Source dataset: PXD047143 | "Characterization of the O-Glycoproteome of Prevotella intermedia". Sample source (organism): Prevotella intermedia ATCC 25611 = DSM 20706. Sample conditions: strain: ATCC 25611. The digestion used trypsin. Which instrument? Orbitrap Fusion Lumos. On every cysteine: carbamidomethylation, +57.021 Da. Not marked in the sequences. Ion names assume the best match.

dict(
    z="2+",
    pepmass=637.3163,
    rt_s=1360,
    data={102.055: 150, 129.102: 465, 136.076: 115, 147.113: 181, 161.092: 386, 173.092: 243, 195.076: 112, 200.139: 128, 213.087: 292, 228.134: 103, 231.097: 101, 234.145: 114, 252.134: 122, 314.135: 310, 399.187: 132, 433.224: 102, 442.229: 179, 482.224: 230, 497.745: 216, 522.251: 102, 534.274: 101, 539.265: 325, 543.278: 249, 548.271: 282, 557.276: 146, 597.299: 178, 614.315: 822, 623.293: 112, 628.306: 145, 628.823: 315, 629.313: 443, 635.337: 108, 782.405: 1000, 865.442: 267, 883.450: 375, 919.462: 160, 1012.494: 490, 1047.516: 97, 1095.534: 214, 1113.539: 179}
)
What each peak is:
imm. E	102.055
y2	161.092
internal-AT	173.092
internal-TE-H2O	213.087
internal-TE	231.097
internal-PATE	399.187
b9-H2O²⁺	433.224
b9²⁺	442.229
b10-H2O²⁺	497.745
b5	543.278
b11-H2O²⁺	548.271
b11²⁺	557.276
b6	614.315
p-H2O²⁺	628.306
b8	782.405
b9-H2O	865.442
b9	883.450
b10	1012.494
b11-H2O	1095.534
b11	1113.539
Sequence: KVEGEAPATETAA
Match confidence: near certain
Mods: none
Formula: C53H88N14O22
Calculated mass: 1272.6198 Da
Error: -1.3 ppm
Protein: Large ribosomal subunit protein bL17 (rplQ, A0A1P8JJR3)
Measured neutral mass: 1272.618 Da
Termini: one end was not made by the enzyme
Order taken from the database: K1-E5, P7-A8